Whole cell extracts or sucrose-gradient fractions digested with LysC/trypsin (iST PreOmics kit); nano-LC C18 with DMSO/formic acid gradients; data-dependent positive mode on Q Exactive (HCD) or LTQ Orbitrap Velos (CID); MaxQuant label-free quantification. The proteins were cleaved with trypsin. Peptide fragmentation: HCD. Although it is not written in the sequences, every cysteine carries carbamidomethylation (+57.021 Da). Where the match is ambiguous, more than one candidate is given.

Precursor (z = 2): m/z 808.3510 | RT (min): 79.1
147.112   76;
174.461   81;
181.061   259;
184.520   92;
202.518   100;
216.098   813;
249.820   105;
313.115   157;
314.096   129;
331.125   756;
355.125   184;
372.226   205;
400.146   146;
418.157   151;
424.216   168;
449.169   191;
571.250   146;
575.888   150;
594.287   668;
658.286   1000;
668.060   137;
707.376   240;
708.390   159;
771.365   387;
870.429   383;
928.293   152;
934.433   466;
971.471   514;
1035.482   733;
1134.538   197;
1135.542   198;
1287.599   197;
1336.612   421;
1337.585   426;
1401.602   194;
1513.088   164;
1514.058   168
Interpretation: SQDSYTYISM[+15.9949]NYK (confident, 99%)
Modifications: oxidation on M10
Monoisotopic mass: 1614.6872 Da
Mass error: +0.2 ppm
Share of listed intensity explained: 68%
Bond coverage: 10 of 12
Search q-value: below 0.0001
Source protein: Uncharacterized protein (B9G79_07430, A0A1Z3N7I6)
Location: 64-76
Observed mass: 1614.687 Da
Order taken from the database: S1-Q2, N11-Y12
Explained peaks: y1 147.112; y3 424.216; y4 571.250; y5 658.286; y6 771.365; y7 934.433; y8 1035.482; b2 216.098; b3 331.125; b4 418.157; y5-CH4SO 594.287; y6-CH4SO 707.376; y7-CH4SO 870.429; y9-CH4SO 1134.538; y11-CH4SO 1336.612; b3-H2O 313.115; b3-NH3 314.096; b4-H2O 400.146; y9-CH4SO iso1 1135.542